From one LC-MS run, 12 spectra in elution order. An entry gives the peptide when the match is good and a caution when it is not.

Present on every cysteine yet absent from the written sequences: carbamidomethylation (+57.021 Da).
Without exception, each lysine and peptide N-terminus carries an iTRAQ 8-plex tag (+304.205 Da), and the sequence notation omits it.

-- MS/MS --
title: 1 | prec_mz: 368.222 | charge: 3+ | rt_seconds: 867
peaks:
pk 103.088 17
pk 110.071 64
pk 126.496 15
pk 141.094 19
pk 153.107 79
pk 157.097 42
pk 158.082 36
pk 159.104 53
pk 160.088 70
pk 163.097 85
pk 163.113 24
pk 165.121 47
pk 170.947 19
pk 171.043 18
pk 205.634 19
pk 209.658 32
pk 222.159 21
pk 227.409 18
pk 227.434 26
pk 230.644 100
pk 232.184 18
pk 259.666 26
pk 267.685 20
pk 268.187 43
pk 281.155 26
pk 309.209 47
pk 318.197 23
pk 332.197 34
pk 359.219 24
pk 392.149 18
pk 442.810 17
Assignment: none found

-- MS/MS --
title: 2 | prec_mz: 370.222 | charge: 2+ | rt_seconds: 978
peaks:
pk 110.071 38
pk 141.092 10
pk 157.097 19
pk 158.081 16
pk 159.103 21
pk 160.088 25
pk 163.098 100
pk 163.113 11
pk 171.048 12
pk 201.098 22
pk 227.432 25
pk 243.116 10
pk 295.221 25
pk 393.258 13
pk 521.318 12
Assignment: unidentified

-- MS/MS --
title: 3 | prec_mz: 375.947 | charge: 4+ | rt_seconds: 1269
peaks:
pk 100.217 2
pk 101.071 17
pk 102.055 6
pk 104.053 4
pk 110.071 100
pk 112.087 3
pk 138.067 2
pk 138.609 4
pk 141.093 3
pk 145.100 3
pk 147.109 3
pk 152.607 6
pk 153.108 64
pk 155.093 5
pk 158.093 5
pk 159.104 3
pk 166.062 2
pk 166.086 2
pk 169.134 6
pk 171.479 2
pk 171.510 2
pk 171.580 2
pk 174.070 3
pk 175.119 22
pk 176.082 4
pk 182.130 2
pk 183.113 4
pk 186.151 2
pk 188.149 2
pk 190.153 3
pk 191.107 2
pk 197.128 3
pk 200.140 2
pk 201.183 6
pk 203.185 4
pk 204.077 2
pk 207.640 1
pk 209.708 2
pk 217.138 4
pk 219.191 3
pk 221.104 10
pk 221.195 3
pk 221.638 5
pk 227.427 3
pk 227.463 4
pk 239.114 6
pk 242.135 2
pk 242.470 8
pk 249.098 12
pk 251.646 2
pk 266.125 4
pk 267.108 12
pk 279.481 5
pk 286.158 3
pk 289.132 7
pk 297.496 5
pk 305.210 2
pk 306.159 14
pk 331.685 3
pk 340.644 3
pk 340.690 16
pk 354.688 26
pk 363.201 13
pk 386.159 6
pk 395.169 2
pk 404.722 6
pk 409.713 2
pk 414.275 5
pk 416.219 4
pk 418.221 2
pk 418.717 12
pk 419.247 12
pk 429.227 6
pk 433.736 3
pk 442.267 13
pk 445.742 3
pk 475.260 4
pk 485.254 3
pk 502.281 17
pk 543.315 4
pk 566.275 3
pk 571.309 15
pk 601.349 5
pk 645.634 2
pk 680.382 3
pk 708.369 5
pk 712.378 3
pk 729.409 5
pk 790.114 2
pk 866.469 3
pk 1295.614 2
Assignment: HEHQVM(+15.99)LMR
ID confidence: 99%
PTMs: oxidation on M6
Chemical formula: C56[13C]7H105N20[15N]O17S2
Ion assignments:
101.071  imm Q
102.055  imm E
104.053  imm M
110.071  imm H
112.087  imm R-NH3
158.093  y1-NH3
175.119  y1
221.638  b1 2+
239.114  int. EH-CO
249.098  int. EH-H2O
266.125  int. HQ
267.108  int. EH
279.481  b4 3+
286.158  b2 2+
289.132  y2-NH3
305.210  whole tag
306.159  y2
354.688  b3 2+
409.713  b4-H2O 2+
414.275  a1
418.717  b4 2+
419.247  y3
442.267  b1
502.281  y4-CH4SO
543.315  a2
566.275  y4
571.309  b2
601.349  y5-CH4SO
680.382  a3
708.369  b3

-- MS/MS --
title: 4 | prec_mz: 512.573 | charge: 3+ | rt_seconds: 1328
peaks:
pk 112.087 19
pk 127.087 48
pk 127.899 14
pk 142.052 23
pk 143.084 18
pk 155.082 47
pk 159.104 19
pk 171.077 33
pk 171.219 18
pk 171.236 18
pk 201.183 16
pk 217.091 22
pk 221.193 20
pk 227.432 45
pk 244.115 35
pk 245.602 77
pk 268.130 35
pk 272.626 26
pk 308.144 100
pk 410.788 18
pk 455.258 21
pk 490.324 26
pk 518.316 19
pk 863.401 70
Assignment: no reliable match

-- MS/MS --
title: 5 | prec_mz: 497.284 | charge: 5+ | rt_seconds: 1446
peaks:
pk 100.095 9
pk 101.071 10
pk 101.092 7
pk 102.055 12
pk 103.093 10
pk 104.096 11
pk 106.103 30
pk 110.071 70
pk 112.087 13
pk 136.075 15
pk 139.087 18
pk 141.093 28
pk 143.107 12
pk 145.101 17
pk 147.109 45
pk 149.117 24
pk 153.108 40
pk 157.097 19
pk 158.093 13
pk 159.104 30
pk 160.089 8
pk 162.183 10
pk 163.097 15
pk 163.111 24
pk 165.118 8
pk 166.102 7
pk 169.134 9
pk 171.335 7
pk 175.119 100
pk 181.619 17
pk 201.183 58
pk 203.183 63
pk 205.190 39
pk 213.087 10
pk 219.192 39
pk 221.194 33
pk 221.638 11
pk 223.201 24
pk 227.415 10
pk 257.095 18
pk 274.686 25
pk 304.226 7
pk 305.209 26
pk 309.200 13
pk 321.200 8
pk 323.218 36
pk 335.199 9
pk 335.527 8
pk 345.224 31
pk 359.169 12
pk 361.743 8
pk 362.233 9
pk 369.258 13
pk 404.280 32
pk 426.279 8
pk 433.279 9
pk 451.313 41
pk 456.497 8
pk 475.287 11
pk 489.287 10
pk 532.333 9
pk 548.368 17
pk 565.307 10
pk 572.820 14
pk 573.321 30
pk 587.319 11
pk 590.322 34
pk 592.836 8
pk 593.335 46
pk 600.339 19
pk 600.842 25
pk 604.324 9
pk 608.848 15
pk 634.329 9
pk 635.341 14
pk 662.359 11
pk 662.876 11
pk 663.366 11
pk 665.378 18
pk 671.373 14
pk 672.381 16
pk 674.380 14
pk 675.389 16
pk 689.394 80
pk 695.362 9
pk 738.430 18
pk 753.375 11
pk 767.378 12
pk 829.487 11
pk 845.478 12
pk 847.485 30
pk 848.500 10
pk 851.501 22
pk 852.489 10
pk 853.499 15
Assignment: not identified

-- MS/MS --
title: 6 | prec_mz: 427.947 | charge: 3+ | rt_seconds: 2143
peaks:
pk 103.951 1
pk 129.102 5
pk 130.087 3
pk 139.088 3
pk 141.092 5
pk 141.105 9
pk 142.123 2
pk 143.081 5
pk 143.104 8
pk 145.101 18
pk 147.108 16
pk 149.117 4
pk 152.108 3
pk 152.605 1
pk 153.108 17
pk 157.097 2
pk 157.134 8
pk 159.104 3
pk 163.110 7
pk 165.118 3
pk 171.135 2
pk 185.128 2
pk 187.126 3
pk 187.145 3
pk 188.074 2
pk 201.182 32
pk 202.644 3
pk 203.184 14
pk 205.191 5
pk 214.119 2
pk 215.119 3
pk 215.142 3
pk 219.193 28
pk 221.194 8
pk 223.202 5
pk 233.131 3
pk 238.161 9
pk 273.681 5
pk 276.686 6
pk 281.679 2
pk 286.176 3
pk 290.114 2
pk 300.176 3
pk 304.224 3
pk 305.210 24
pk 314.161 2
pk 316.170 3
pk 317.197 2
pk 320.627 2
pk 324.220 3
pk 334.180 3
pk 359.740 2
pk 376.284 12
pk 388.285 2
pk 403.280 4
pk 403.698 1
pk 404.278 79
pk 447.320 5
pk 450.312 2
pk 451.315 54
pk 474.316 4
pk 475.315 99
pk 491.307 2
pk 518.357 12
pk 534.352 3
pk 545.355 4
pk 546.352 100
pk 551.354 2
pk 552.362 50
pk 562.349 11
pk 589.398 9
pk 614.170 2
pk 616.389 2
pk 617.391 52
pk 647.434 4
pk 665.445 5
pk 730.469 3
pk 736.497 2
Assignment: VAAALTK
ID confidence: 50%
Runners-up: VAAAITK [50%]
Mass alone cannot separate the I and L versions.
Ion assignments (first sequence):
143.081  int. AA
157.134  int. AL-CO
185.128  int. AL
214.119  int. AAA
276.686  y2 2+
286.176  int. ALT
305.210  whole tag
324.220  y3-H2O 2+
359.740  y4-H2O 2+
376.284  a1
404.278  b1
447.320  a2
451.315  y1
475.315  b2
518.357  a3
534.352  y2-H2O
546.352  b3
552.362  y2
617.391  b4
647.434  y3-H2O
665.445  y3
730.469  b5

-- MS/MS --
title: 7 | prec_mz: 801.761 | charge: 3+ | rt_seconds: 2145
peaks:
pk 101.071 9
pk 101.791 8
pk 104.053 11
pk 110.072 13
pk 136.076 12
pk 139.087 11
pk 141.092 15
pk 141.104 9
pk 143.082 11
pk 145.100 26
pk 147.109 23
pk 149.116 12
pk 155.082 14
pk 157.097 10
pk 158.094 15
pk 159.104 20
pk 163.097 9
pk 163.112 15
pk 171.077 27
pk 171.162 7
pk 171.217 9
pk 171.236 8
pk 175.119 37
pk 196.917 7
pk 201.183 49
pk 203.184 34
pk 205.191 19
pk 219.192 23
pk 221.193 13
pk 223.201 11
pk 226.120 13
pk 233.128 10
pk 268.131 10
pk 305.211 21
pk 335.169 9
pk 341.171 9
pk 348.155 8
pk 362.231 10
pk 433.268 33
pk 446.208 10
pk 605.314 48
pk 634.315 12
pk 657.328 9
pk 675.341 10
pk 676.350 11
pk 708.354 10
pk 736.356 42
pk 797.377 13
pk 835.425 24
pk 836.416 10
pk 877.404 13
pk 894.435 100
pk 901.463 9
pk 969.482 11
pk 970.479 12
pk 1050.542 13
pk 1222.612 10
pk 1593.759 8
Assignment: QGDMVLEKPYSEATAR
ID confidence: 98%
PTMs: only the fixed ones
Chemical formula: C90[13C]14H171N27[15N]2O33S
Ion assignments:
101.071  imm Q
104.053  imm M
136.076  imm Y
158.094  y1-NH3
175.119  y1
305.211  whole tag
348.155  int. PYS
433.268  b1
605.314  b3
634.315  y6
736.356  b4
797.377  y7
835.425  b5
877.404  y8-NH3
894.435  y8

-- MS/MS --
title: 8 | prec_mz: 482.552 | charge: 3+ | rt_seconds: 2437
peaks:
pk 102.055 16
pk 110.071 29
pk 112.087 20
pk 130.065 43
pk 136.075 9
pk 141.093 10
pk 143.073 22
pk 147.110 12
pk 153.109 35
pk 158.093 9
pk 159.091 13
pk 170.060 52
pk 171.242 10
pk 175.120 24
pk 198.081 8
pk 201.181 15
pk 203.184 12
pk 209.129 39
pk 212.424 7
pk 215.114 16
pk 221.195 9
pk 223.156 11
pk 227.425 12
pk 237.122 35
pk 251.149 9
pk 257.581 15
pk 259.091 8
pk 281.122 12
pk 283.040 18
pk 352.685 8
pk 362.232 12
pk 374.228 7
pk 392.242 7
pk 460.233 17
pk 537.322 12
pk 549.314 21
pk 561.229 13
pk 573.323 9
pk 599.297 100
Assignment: none found

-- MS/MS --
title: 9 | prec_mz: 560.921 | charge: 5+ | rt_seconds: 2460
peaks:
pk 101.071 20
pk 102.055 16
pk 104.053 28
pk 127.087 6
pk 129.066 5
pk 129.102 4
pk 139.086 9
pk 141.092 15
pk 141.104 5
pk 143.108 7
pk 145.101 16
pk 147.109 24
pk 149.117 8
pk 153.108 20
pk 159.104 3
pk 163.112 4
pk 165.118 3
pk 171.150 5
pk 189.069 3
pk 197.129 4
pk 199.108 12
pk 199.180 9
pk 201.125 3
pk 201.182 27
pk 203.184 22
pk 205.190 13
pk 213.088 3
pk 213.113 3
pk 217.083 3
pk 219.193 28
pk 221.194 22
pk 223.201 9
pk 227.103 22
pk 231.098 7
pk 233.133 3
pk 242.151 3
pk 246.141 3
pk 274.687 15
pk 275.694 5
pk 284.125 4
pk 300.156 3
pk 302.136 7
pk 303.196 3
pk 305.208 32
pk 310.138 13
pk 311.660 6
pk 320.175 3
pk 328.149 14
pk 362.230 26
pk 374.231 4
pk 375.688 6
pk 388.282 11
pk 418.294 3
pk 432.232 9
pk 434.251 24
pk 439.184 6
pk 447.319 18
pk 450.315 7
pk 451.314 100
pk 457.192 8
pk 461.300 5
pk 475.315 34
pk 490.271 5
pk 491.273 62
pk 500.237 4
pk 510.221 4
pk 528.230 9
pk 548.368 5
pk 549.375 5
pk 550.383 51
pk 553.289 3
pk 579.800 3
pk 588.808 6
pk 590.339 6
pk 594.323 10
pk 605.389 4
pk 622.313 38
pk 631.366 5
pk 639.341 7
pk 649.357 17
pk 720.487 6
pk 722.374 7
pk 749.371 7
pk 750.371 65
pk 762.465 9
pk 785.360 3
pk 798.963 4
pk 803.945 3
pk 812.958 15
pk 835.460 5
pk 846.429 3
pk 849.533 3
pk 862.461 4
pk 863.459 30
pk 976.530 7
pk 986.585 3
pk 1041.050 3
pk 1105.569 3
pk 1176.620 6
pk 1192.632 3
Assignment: EGMQLISEKPETEAVVK
ID confidence: 99%
PTMs: only the fixed ones
Chemical formula: C102[13C]21H210N29[15N]3O38S
Ion assignments:
101.071  imm Q
102.055  imm E
104.053  imm M
275.694  y2 2+
300.156  int. EAV
305.208  whole tag
310.138  int. PET-H2O
328.149  int. PET
434.251  b1
451.314  y1
457.192  int. PETE
491.273  b2
528.230  int. PETEA
550.383  y2
594.323  a3
622.313  b3
720.487  y4
722.374  a4
750.371  b4
762.465  int. ISEK
803.945  b9-H2O 2+
812.958  b9 2+
835.460  a5
846.429  b5-NH3
849.533  y5
863.459  b5
976.530  b6
1041.050  b13 2+

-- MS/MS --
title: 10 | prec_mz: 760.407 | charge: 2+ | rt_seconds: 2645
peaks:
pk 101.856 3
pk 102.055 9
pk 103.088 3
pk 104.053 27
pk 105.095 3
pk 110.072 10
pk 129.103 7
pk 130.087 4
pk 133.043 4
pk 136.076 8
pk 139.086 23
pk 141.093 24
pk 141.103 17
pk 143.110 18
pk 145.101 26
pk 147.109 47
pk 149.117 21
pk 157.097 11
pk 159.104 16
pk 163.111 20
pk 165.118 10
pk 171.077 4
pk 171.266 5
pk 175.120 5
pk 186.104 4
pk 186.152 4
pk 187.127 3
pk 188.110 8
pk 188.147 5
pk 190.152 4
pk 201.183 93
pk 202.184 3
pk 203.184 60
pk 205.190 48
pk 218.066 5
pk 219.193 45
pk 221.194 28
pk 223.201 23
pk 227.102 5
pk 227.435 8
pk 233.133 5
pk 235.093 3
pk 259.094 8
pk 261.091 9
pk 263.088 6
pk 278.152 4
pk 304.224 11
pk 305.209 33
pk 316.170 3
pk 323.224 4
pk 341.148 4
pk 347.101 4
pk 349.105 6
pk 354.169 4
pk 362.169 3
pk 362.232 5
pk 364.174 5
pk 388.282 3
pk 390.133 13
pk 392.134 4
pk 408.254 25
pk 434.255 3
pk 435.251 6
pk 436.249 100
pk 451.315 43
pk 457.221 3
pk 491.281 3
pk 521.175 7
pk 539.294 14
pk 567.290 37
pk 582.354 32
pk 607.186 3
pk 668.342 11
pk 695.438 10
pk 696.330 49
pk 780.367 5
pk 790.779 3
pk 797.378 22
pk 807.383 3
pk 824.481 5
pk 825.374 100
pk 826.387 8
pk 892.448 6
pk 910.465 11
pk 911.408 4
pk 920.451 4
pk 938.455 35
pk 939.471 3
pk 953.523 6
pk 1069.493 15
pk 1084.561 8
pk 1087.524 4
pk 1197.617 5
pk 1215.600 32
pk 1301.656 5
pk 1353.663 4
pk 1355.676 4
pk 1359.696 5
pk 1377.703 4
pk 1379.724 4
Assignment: MMEEIMK
ID confidence: 99%
PTMs: only the fixed ones
Chemical formula: C51[13C]14H114N14[15N]2O18S3
Ion assignments:
102.055  imm E
104.053  imm M
305.209  whole tag
390.133  int. MEE
408.254  a1
436.249  b1
451.315  y1
539.294  a2
567.290  b2
582.354  y2
668.342  a3
695.438  y3
696.330  b3
797.378  a4
824.481  y4
825.374  b4
910.465  a5
920.451  b5-H2O
938.455  b5
953.523  y5
1069.493  b6
1084.561  y6

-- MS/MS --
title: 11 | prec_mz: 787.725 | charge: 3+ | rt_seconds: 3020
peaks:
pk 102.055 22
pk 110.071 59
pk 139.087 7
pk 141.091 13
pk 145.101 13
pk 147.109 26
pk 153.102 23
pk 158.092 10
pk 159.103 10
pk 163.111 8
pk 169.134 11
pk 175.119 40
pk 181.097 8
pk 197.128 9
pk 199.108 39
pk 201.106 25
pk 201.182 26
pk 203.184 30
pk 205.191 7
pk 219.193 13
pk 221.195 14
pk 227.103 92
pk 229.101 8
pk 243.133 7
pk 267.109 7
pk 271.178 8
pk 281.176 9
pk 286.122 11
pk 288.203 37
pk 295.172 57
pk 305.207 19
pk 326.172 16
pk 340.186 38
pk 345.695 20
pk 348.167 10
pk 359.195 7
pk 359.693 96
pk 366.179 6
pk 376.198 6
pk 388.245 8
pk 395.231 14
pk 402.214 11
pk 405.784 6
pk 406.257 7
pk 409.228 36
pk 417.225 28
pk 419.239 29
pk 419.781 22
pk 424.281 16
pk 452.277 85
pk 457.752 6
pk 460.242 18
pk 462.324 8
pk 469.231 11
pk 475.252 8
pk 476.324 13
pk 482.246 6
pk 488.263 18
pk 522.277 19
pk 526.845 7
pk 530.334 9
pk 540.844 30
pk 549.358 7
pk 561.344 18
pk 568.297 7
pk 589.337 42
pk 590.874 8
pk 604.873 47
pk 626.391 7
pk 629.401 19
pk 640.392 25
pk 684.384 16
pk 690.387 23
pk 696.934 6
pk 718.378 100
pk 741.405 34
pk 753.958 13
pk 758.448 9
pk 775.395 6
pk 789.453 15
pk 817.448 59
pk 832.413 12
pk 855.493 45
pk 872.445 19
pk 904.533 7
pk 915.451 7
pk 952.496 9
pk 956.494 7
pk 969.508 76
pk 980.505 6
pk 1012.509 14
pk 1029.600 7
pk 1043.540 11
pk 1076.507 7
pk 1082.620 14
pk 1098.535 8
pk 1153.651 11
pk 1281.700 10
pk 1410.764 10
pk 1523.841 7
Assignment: FHEVPELEPM(+15.99)GPVCPFR
ID confidence: 99%
PTMs: oxidation on M10
Chemical formula: C100[13C]7H161N26[15N]O29S2
Ion assignments:
102.055  imm E
110.071  imm H
158.092  y1-NH3
175.119  y1
295.172  b2 2+
326.172  int. EVP
340.186  int. PEL
348.167  int. HEV-H2O
359.693  b3 2+
366.179  int. HEV
402.214  y3-NH3
409.228  b4 2+
419.239  y3
424.281  a1
452.277  b1
457.752  b5 2+
469.231  int. PELE
522.277  b6 2+
561.344  a2
589.337  b2
690.387  a3
718.378  b3
775.395  y6
789.453  a4
817.448  b4
832.413  y7
915.451  y8-CH4SO
1043.540  b6
1076.507  y9
Probable second peptide in the scan: TKLEQALNPEVLELR (3+, m/z 787.80): y2 288.203, y7 855.493, y9 1082.620, y10 1153.651, y13 1523.841

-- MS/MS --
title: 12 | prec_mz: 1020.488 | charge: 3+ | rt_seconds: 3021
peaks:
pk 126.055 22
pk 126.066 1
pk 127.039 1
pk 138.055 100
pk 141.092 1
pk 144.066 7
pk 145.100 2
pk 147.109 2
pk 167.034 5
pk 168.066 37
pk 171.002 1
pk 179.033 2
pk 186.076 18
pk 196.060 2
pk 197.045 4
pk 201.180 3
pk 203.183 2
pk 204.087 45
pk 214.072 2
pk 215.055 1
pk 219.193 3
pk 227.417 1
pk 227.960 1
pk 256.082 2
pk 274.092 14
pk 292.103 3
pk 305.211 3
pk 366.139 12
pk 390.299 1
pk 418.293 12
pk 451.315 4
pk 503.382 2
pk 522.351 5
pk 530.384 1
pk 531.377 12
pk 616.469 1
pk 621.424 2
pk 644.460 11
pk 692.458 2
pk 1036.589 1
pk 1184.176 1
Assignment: not identified

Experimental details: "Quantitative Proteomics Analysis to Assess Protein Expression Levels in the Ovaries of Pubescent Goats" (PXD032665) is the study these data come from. Organism: Capra hircus. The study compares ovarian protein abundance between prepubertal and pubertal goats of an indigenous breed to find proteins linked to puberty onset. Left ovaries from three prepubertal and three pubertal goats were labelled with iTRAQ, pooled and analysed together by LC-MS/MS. Recorded for this sample: strain: Anhui white goat; material: ovary; itraq mix: prepubertal and pubertal ovaries. Cleavage enzyme: trypsin. Note that the instrument was Q Exactive HF.